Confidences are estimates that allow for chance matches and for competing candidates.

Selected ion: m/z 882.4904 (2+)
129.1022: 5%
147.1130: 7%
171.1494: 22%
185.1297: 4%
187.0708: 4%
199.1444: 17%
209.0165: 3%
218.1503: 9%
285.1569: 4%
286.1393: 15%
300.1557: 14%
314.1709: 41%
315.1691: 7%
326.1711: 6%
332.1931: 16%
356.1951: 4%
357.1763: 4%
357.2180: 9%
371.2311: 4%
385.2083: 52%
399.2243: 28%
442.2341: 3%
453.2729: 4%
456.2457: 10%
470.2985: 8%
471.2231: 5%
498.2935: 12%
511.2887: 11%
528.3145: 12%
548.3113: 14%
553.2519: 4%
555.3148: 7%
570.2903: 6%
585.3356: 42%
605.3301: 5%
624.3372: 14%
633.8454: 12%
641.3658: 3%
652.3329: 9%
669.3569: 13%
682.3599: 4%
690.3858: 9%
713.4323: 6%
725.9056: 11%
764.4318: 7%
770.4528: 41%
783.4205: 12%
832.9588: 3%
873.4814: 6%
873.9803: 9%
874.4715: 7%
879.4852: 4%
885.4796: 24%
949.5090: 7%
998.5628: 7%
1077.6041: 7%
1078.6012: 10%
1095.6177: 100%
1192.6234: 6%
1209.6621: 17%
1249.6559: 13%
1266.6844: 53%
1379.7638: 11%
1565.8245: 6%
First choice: VVDALGNPIDGKGPVNAK
Match probability: 99%
Mods: none
Chemical formula: C77H130N22O25
Theoretical neutral mass: 1762.9577 Da
Precursor mass error: +4.8 ppm
Share of listed intensity explained: 89%
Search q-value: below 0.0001
Measured neutral mass: 1762.966 Da
Order taken from the database: P14-V15
Annotation: 129.1022: y1-H2O+, 147.1130: y1+, 171.1494: a2+, 185.1297: AL internal, 187.0708: DA internal, 199.1444: b2+, 218.1503: y2+, 285.1569: LGN internal, 286.1393: VDA internal, 300.1557: DAL internal, 314.1709: b3+, 315.1691: y3-NH3+, 326.1711: PID internal, 332.1931: y3+, 356.1951: ALGN internal, 357.1763: DALG internal, 385.2083: b4+, 399.2243: VDAL internal, 470.2985: a5+, 498.2935: b5+, 511.2887: y5-NH3+, 528.3145: y5+, 548.3113: y11++, 555.3148: b6+, 585.3356: y6+, 605.3301: y12++, 633.8454: y13++, 641.3658: a7+, 652.3329: b7-NH3+, 669.3569: b7+, 690.3858: y14++, 713.4323: y7+, 725.9056: y15++, 770.4528: y8+, 783.4205: y16++, 832.9588: y17++, 873.4814: precursor-H2O++, 873.9803: precursor-NH3++, 885.4796: y9+, 998.5628: y10+, 1077.6041: y11-H2O+, 1078.6012: y11-H2O+ iso1, 1095.6177: y11+, 1192.6234: y12-NH3+, 1209.6621: y12+, 1249.6559: y13-NH3+, 1266.6844: y13+, 1379.7638: y14+, 1565.8245: y16+

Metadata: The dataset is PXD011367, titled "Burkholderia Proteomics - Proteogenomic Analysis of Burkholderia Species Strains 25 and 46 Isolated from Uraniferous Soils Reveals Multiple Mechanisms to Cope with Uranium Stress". Species of origin: Burkholderia sp. H5.7(2011). The sample was digested using trypsin. Acquisition instrument: Q Exactive.